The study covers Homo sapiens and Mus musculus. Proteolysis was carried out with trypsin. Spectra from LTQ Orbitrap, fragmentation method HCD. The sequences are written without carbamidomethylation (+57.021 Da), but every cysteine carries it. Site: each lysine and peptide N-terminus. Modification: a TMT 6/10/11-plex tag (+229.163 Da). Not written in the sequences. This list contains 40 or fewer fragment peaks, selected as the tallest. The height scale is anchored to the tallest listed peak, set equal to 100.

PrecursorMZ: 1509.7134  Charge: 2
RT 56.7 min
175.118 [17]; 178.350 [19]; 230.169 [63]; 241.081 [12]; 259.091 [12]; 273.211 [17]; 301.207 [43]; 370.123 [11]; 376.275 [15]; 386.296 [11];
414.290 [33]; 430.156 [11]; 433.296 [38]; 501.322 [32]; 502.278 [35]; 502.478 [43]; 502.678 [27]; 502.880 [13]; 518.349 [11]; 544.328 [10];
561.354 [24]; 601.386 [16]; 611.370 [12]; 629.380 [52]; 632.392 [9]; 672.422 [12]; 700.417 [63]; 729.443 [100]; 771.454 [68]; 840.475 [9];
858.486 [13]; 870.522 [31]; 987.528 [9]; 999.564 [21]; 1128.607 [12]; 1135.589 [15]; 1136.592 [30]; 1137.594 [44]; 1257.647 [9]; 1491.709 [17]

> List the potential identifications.
- ALSQAAVEEEEEEEEEEEPAQGK - 99%

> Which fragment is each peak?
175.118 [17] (unassigned); 178.350 [19] (unassigned); 230.169 [63] (whole tag); 241.081 [12] (internal EE-H2O); 259.091 [12] (internal EE); 273.211 [17] (a1); 301.207 [43] (b1); 370.123 [11] (unassigned); 376.275 [15] (y1); 386.296 [11] (a2);
414.290 [33] (b2); 430.156 [11] (unassigned); 433.296 [38] (y2); 501.322 [32] (b3); 502.278 [35] (unassigned); 502.478 [43] (unassigned); 502.678 [27] (unassigned); 502.880 [13] (unassigned); 518.349 [11] (unassigned); 544.328 [10] (y3-NH3);
561.354 [24] (y3); 601.386 [16] (a4); 611.370 [12] (b4-H2O); 629.380 [52] (b4); 632.392 [9] (y4); 672.422 [12] (a5); 700.417 [63] (b5); 729.443 [100] (y5); 771.454 [68] (b6); 840.475 [9] (y6-H2O);
858.486 [13] (y6); 870.522 [31] (b7); 987.528 [9] (y7); 999.564 [21] (b8); 1128.607 [12] (b9); 1135.589 [15] (unassigned); 1136.592 [30] (unassigned); 1137.594 [44] (unassigned); 1257.647 [9] (b10); 1491.709 [17] (unassigned)